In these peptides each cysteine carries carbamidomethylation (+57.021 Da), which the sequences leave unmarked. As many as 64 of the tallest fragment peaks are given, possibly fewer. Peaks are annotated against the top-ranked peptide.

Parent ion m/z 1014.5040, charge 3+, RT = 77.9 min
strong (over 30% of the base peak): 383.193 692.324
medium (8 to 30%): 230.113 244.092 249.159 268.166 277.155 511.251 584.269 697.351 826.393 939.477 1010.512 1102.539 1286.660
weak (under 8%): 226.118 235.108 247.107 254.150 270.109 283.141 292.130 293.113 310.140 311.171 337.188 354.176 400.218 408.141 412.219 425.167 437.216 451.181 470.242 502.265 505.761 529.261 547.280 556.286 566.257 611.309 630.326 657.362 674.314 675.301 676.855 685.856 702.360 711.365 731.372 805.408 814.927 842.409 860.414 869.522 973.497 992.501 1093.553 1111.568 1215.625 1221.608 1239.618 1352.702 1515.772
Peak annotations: 310.140 [y2]; 425.167 [y3]; 692.324 [y6]; 805.408 [y7]; 277.155 [b2]; 502.265 [b5]; 630.326 [b7]; 731.372 [b8]; 860.414 [b9]; 973.497 [b10]; 1102.539 [b11]; 1215.625 [b12]; 1286.660 [b13]; 1515.772 [b15]; 292.130 [y2-18]; 293.113 [y2-17]; 408.141 [y3-17]; 674.314 [y6-18]; 675.301 [y6-17]; 842.409 [b9-18]; 249.159 [a2]; 226.118 [int PGA]; 230.113 [int TQ]; 235.108 [int AY]; 244.092 [int DQ]; 268.166 [int LPG]; 283.141 [int PGAG]; 354.176 [int PGAGA]; 383.193 [int PGLD]; 400.218 [int QLSA]; 451.181 [int YADT]; 511.251 [int PGLDQ]
Proposed peptide: YLPGAGATEIELATQLSAYADTLPGLDQY
Certainty: high
Mods: none
Formula: C137H209N31O47
Monoisotopic mass: 3040.4917 Da
Explained intensity: 65%
Cleavages seen: 14 of 28
From protein: T-complex protein 1 subunit theta (CCT8, Q7K3J0)
Residues the ladder does not order: Y1-L2, P3-A5, G6-A7, T14-Q15, L16-T22, P24-L26, Q28-Y29

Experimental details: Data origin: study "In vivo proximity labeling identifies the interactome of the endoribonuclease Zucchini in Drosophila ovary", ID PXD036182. Organism(s): Drosophila melanogaster. Sample details: material: ovary; genotype: transgenic Zucchini-TurboID; treatment: bait: Zucchini-TurboID; extract: streptavidin-enriched biotinylated peptides. Enzyme used for proteolysis: trypsin. Instrument: Orbitrap Eclipse; fragmentation: HCD.